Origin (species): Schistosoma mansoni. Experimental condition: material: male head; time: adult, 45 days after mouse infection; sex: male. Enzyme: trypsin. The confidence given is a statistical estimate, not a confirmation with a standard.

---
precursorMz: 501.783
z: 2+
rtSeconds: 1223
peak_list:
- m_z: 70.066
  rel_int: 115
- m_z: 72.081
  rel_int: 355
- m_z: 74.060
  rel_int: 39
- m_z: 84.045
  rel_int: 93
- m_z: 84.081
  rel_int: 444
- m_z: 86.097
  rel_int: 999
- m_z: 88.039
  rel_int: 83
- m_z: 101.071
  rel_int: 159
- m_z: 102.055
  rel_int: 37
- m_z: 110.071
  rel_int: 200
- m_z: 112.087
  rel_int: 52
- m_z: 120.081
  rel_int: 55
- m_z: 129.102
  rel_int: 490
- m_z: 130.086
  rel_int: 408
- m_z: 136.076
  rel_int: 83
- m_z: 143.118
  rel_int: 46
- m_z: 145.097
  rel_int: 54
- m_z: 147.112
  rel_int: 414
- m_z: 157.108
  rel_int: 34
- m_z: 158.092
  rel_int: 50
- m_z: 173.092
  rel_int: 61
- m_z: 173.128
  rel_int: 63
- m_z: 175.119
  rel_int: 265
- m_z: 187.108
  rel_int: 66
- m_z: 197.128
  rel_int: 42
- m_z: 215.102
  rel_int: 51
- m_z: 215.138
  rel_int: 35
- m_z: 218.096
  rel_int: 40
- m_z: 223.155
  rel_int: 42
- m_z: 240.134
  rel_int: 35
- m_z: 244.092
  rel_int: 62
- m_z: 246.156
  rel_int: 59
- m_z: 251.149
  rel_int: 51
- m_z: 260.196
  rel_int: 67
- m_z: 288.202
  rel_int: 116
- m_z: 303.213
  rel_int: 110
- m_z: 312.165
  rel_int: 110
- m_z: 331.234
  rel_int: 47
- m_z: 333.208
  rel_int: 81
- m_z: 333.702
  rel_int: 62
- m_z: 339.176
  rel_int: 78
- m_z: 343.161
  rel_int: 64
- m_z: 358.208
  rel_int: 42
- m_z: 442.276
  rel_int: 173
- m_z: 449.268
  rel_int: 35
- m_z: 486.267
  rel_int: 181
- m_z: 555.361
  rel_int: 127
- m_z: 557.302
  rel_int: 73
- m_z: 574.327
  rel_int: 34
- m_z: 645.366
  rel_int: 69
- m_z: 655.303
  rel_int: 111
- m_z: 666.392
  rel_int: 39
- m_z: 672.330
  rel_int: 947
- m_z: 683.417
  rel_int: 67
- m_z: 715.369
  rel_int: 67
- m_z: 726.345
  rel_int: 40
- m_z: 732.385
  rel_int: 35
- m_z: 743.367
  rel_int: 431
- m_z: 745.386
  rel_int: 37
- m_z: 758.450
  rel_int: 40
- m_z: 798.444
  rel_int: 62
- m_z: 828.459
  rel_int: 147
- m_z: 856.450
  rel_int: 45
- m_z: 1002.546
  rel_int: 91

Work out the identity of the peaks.
147.112 is y1 +K; 260.196 is y2 +I; 331.234 is y3 +A; 486.267 is b4; 557.302 is b5 +A; 672.330 is b6 +D; 743.367 is b7 +A; 856.450 is b8 +I; 129.102 is y1-H2O; 130.086 is y1-NH3; 655.303 is b6-NH3; 726.345 is b7-NH3; 715.369 is a7; 828.459 is a8; 197.128 is LT-H2O internal; 215.138 is LT internal; 74.060 is imm(T); 84.081 is imm(K-NH3); 86.097 is imm(L/I); 88.039 is imm(D); 112.087 is imm(R-NH3)

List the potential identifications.
RLTDADAIK (confidence 0.99)